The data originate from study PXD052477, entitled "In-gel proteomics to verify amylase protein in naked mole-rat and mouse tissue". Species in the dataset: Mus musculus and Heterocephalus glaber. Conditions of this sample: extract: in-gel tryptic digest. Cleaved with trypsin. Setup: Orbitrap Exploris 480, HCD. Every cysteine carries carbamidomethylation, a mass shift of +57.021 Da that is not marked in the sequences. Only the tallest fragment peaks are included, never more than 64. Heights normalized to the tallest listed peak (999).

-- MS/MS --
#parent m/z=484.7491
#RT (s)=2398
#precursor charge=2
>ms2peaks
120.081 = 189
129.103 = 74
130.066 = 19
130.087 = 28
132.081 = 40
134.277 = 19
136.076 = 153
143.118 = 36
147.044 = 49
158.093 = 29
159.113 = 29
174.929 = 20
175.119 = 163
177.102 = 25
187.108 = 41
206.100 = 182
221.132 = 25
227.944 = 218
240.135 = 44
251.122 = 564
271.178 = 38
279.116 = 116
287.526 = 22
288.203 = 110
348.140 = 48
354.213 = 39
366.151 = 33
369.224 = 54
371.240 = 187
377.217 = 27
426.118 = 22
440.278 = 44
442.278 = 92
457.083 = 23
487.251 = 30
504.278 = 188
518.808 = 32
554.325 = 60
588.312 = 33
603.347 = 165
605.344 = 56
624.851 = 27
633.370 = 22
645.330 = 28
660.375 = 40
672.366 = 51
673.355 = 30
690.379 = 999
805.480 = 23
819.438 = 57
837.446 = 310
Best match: MFSVSELR (very strong, 99%)
Monoisotopic mass: 967.4797 Da
Intensity explained: 64%
Cleavages seen: 6 of 7
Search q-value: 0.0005
From protein: Cytochrome P450 1A (LOC101707509, A0AAX6QKG7)
Location: 1-8
Measured neutral mass: 967.484 Da
Residues the ladder does not order: S5-E6
Matched peaks: 120.081: imm F, 158.093: y1-NH3, 159.113: internal SV-CO, 175.119: y1, 187.108: internal SV, 251.122: a2, 271.178: y2-NH3, 279.116: b2, 288.203: y2, 348.140: b3-H2O, 366.151: b3, 487.251: y4-NH3, 504.278: y4, 603.347: y5, 672.366: y6-H2O, 673.355: y6-NH3, 690.379: y6, 819.438: y7-H2O, 837.446: y7